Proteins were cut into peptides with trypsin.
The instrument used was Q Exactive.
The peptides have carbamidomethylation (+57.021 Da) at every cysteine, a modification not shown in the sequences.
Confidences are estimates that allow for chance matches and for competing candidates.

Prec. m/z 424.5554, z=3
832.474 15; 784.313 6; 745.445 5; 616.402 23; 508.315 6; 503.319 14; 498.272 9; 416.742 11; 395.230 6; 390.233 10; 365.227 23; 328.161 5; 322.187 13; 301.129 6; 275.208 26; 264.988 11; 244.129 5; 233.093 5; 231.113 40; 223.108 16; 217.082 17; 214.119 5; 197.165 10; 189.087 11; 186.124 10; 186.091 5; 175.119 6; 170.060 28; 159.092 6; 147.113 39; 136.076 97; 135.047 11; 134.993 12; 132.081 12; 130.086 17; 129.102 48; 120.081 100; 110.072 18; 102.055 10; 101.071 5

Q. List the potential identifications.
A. EFYSEILDKK
Confidence in the match: 0.99

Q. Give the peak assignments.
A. 147.113 = y1, 275.208 = y2, 390.233 = y3, 503.319 = y4, 616.402 = y5, 745.445 = y6, 832.474 = y7, 416.742 = y7++, 498.272 = y8++, 129.102 = y1-H2O, 130.086 = y1-NH3, 102.055 = a1, 189.087 = internal SE-CO, 217.082 = internal SE, 244.129 = internal DK, 120.081 = imm F, 136.076 = imm Y

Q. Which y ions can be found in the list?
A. y1, y2, y3, y4, y5, y6, y7 and y8.

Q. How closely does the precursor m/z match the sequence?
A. Theoretical m/z 424.5554; mass error -0.1 ppm.

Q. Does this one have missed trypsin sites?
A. 1, namely after K9.